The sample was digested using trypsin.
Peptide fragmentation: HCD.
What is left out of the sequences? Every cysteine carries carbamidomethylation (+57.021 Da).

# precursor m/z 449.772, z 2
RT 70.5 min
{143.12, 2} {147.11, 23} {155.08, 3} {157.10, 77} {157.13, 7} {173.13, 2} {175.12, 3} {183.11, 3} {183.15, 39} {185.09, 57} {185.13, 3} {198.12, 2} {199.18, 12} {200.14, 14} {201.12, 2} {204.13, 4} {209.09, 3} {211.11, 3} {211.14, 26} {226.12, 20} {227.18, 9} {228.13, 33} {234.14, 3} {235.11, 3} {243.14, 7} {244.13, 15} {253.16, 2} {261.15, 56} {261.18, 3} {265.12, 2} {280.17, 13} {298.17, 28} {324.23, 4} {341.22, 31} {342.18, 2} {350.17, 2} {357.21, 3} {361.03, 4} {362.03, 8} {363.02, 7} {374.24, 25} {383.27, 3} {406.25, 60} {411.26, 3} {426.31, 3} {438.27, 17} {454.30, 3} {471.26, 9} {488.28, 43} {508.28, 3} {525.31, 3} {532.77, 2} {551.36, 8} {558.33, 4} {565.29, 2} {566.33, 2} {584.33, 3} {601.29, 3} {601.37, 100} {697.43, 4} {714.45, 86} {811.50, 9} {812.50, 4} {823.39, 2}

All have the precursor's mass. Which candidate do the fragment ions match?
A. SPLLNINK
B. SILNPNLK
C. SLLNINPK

Option A.

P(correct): 99%
Peak annotations: 147.11 [y1], 261.15 [y2], 374.24 [y3], 488.28 [y4], 601.37 [y5], 714.45 [y6], 811.50 [y7], 406.25 [y7 2+], 185.09 [b2], 298.17 [b3], 411.26 [b4], 525.31 [b5], 243.14 [y2-H2O], 244.13 [y2-NH3], 357.21 [y3-NH3], 471.26 [y4-NH3], 584.33 [y5-NH3], 697.43 [y6-NH3], 280.17 [b3-H2O], 508.28 [b5-NH3], 157.10 [a2], 383.27 [a4], 183.15 [internal PL-CO], 199.18 [internal LL-CO], 200.14 [internal LN-CO], 211.14 [internal PL], 227.18 [internal LL], 228.13 [internal LN], 324.23 [internal PLL], 341.22 [internal LLN], 342.18 [internal NIN], 454.30 [internal LLNI], 551.36 [internal PLLNI]